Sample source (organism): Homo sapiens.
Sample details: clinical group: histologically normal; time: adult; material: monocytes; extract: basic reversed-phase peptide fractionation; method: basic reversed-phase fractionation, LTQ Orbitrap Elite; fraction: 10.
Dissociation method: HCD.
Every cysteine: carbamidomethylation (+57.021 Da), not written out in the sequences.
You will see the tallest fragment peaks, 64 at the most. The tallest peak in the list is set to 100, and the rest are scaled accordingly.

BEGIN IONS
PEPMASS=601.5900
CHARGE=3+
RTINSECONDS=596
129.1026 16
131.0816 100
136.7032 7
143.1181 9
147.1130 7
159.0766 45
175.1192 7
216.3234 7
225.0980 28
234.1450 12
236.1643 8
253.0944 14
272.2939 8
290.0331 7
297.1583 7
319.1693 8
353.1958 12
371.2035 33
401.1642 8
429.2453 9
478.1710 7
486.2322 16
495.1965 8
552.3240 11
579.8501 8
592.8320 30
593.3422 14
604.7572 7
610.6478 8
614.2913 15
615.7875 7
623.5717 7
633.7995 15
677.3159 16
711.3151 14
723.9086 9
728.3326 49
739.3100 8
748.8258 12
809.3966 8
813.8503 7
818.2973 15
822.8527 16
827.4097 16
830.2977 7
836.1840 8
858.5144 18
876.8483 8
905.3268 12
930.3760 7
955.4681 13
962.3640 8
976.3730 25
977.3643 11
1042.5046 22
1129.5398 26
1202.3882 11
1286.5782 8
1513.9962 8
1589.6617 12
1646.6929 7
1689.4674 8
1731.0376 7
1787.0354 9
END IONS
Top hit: SAMCSHSSGAVNQDHSK, very strong, 99%
Calculated mass: 1801.7472 Da; Mass error: +0.5 ppm; Intensity explained: 62%; Cleavages seen: 14 of 16; Protein's organism: Homo sapiens
Ions assigned: y1 (147.1130) | y2 (234.1450) | y3 (371.2035) | y4 (486.2322) | y5 (614.2913) | y6 (728.3326) | y7 (827.4097) | y9 (955.4681) | y10 (1042.5046) | y11 (1129.5398) | y12^2+ (633.7995) | y13^2+ (677.3159) | y15^2+ (822.8527) | b2 (159.0766) | b9 (905.3268) | b10 (976.3730) | y1-18 (129.1026) | y3-18 (353.1958) | y6-17 (711.3151) | y7-18 (809.3966) | y14-17^2+ (748.8258) | y15-18^2+ (813.8503) | b8-18 (830.2977) | a2 (131.0816) | int SH (225.0980) | int DH (253.0944) | int NQDH (495.1965)